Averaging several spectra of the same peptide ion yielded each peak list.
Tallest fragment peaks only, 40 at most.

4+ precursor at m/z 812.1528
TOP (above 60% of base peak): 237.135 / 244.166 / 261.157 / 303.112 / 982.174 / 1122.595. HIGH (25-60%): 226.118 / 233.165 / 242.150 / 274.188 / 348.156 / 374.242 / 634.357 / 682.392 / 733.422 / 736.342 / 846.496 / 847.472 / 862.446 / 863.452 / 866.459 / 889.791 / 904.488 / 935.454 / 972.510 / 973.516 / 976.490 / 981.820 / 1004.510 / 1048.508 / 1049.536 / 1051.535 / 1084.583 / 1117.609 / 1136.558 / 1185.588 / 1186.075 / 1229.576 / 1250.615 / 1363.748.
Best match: NGMFEAIINHESEQIRPLDNAYTDILNK
Estimated confidence: 0.90
Chemical formula: C141H221N39O47S | Intensity explained: 32% | Backbone bonds with an ion: 9 of 27
Peak annotations: {"y2": 261.157, "y4 2+": 244.166, "b3": 303.112, "y25 3+": 981.820, "y7": 866.459, "y20 2+": 1185.588, "y3": 374.242, "int. FEA": 348.156, "y9": 1051.535, "b16 2+": 935.454, "y23 3+": 889.791, "y20 2+ iso1": 1186.075}

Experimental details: Organism: Escherichia coli. Fragmentation mode: HCD.